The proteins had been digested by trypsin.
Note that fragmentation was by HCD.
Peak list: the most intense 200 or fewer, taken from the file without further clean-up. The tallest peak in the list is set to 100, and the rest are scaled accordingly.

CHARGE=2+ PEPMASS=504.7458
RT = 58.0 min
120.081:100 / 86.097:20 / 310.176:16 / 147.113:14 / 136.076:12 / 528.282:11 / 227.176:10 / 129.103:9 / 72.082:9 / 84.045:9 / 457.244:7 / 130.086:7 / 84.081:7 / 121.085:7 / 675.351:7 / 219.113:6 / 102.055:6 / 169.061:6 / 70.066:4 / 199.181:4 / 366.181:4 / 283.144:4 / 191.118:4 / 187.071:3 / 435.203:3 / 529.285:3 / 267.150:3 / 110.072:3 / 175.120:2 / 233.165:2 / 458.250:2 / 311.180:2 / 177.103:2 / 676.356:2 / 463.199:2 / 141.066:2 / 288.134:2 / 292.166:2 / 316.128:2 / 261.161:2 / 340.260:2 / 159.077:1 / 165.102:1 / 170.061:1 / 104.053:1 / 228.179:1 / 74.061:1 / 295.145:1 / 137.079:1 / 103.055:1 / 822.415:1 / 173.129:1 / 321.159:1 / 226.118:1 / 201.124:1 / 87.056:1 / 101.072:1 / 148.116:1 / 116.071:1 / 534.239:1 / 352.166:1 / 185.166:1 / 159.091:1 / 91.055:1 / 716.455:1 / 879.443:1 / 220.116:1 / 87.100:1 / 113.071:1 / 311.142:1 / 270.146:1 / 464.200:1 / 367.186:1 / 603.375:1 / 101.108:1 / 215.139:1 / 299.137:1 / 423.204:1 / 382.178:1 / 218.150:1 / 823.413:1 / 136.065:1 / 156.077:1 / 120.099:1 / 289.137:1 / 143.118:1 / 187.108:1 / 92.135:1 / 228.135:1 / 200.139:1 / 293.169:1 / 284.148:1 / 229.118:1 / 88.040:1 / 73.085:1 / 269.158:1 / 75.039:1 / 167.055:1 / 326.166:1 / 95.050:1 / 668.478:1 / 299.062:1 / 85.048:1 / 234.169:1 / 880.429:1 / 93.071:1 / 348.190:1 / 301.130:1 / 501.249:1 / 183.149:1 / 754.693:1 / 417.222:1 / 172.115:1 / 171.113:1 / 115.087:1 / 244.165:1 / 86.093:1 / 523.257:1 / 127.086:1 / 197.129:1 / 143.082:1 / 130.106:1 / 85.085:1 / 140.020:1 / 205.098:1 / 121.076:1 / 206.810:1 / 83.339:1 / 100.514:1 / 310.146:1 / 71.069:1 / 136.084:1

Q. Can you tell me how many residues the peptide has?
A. A total of 8 residues.

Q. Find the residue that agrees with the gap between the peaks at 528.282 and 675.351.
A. The interval measures 147.069 and matches phenylalanine (F), residue mass 147.068.

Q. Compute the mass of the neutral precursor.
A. With 1.00728 as the proton mass, (m/z − 1.00728) × 2 = 1007.477 Da.

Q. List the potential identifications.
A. EGFFAFYK (prob. 0.99)

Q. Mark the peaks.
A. 147.113 = y(1) +K, 310.176 = y(2) +Y, 457.244 = y(3) +F, 528.282 = y(4) +A, 675.351 = y(5) +F, 822.415 = y(6) +F, 879.443 = y(7) +G, 187.071 = b(2) +EG, 129.103 = y(1)-H2O, 130.086 = y(1)-NH3, 292.166 = y(2)-H2O, 169.061 = b(2)-H2O, 316.128 = b(3)-H2O, 463.199 = b(4)-H2O, 534.239 = b(5)-H2O, 102.055 = a(1), 159.077 = a(2), 177.103 = internal-GF-CO, 191.118 = internal-FA-CO, 205.098 = internal-GF, 219.113 = internal-FA, 267.150 = internal-FF-CO, 295.145 = internal-FF, 352.166 = internal-GFF, 366.181 = internal-FFA, 382.178 = internal-AFY, 423.204 = internal-GFFA, 84.045 = immonium E-H2O, 84.081 = immonium K-NH3, 101.108 = immonium K, 120.081 = immonium F, 136.076 = immonium Y, 85.048 = immonium E-H2O isotope, 85.085 = immonium K-NH3 isotope, 121.085 = immonium F isotope, 130.106 = y(1)-H2O isotope, 137.079 = immonium Y isotope, 148.116 = y(1) isotope, 220.116 = internal-FA isotope, 293.169 = y(2)-H2O isotope, 311.180 = y(2) isotope, 367.186 = internal-FFA isotope, 458.250 = y(3) isotope, 464.200 = b(4)-H2O isotope, 529.285 = y(4) isotope, 676.356 = y(5) isotope, 823.413 = y(6) isotope